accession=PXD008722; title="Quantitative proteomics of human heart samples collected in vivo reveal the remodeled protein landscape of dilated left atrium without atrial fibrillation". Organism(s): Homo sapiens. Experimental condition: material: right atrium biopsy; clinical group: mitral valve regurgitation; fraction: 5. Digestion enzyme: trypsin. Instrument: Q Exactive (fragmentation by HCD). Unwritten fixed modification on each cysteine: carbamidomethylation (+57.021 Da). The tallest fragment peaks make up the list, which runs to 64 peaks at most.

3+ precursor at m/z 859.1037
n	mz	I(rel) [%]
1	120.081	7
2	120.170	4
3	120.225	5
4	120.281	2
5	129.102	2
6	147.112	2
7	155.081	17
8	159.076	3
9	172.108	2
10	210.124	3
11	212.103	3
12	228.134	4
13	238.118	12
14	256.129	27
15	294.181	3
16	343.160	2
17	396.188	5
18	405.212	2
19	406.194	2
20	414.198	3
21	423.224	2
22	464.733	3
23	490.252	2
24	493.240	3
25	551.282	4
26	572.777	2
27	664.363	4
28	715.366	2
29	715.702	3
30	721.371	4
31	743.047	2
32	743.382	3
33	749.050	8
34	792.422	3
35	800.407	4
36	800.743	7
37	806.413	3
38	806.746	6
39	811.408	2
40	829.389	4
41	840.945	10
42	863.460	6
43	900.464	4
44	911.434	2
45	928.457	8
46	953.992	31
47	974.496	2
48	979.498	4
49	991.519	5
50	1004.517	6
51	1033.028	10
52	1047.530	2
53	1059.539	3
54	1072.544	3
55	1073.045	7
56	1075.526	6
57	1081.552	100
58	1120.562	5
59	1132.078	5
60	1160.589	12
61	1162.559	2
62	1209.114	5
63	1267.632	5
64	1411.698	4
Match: ASPGTPGTPELRPTFSPAFSRPSAF
Certainty: 90%
Chemical formula: C117H175N31O35
Error: +1.0 ppm
Matched intensity: 68%
Bonds covered: 11 of 24
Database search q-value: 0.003
Source protein: LIM domain-binding protein 3 (LDB3, O75112)
Organism: Homo sapiens
Residues the ladder does not order: A1-S2, P9-E10, L11-R12, P13-S16, P17-A18, F19-F25
Peak labels:
120.081 → Imm-F
155.081 → internal PG
159.076 → b2
228.134 → a3
238.118 → b3-H2O
256.129 → b3
343.160 → internal SPGT
396.188 → b5-H2O
414.198 → b5
490.252 → y9²⁺
493.240 → b6-H2O
806.413 → y23³⁺
806.746 → y23³⁺ iso1
811.408 → y7
840.945 → y15²⁺
953.992 → y17²⁺
979.498 → y9
1004.517 → y18²⁺
1033.028 → y19²⁺
1072.544 → y20-H2O²⁺
1073.045 → y20-NH3²⁺
1081.552 → y20²⁺
1132.078 → y21²⁺
1160.589 → y22²⁺
1209.114 → y23²⁺
1411.698 → y13